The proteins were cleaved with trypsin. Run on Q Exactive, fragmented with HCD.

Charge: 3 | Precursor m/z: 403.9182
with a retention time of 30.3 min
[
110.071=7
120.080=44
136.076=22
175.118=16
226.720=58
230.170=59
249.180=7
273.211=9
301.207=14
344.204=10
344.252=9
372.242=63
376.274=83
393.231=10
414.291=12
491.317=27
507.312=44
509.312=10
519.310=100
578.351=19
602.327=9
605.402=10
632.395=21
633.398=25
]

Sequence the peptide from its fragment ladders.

The precursor has m/z 403.9182 and charge 3+, which gives a neutral mass of 1208.733 Da.

Take water plus a proton (19.018) as the start and read the y series from the C-terminus:
y1 376.274: +357.256 = K(+229.16)
y2 507.312: +131.038 = M
y3 578.351: +71.039 = A
Mass difference, last y ion to MH+: 631.39 = an unresolved gap

b ladder (N-terminus first), start = proton (1.007):
b1 301.207: +300.200 = A with the terminal +229.16
b2 372.242: +71.035 = A
b3 519.310: +147.068 = F
b4 632.395: +113.085 = L/I
Final b -> MH+ less water: 559.33 = an unresolved gap

We match the spectrum to [+229.1629]-AAFLAMK[+229.1629], calculated mass 1208.736 Da. The mass differences alone cannot distinguish L from I.

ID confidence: near certain
Marked peaks:
519.310  b3
376.274  y1
372.242  b2
230.170  tag ion
507.312  y2
120.080  immonium F
491.317  a3
632.395  b4
578.351  y3
301.207  b1
344.252  a2
273.211  a1